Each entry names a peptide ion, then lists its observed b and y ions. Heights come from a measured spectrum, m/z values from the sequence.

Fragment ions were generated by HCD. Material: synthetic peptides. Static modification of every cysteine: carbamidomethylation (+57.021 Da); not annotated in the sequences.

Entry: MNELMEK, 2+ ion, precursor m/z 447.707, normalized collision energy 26
147.113 14 y1
246.091 22 b2
276.155 15 y2
375.133 10 b3
382.186 1 y6++
407.196 28 y3
488.217 6 b4
520.280 22 y4
619.258 1 b5
649.323 48 y5
763.365 100 y6

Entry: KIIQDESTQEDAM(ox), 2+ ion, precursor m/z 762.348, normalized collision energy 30
166.053 100 y1
237.090 43 y2
242.186 4 b2
352.117 12 y3
355.270 12 b3
481.160 7 y4
483.329 7 b4
522.272 2 b9++
586.793 3 b10++
598.356 10 b5
609.218 5 y5
644.307 5 b11++
679.825 2 b12++
710.266 2 y6
727.398 11 b6
797.298 1 y7
814.430 9 b7
915.478 12 b8
1043.537 15 b9
1169.426 1 y10
1172.579 12 b10
1287.606 15 b11
1358.643 11 b12

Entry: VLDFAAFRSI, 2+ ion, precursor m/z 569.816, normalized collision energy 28
132.102 1 y1
213.160 45 b2
219.134 4 y2
297.174 1 y5++
328.187 42 b3
332.692 1 y6++
375.235 7 y3
406.227 3 y7++
460.753 1 b8++
463.740 1 y8++
475.255 4 b4
520.282 2 y9++
522.303 21 y4
546.292 4 b5
593.341 47 y5
617.329 2 b6
664.378 49 y6
764.398 1 b7
811.446 34 y7
920.499 3 b8
926.473 100 y8
1007.531 1 b9
1039.557 11 y9

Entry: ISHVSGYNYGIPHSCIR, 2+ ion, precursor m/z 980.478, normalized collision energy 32
175.119 12 y1
338.182 55 b3
437.251 18 b4
448.234 3 y3
524.283 5 b5
535.266 9 y4
744.367 8 b7
769.377 100 y6
858.410 6 b8
880.420 21 y15++
882.461 6 y7
923.936 4 y16++
939.483 20 y8
1021.474 4 b9
1078.495 14 b10
1102.546 16 y9
1191.579 15 b11
1216.589 19 y10
1379.652 9 y11
1436.674 23 y12
1523.706 73 y13
1622.774 17 y14

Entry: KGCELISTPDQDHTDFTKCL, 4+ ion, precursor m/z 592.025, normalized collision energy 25
132.102 13 y1
261.141 1 y4++
292.133 12 y2
294.644 3 b5++
351.186 5 b6++
394.702 6 b7++
420.228 3 y3
475.197 13 b4
492.886 52 y12+++
521.275 2 y4
526.568 9 y13+++
568.756 1 y9++
588.281 67 b5
632.785 3 y10++
668.344 2 y5
690.298 6 y11++
701.365 35 b6
738.825 100 y12++
783.371 2 y6
788.397 7 b7
789.349 13 y13++
832.865 32 y14++
889.445 10 b8
1021.477 1 y8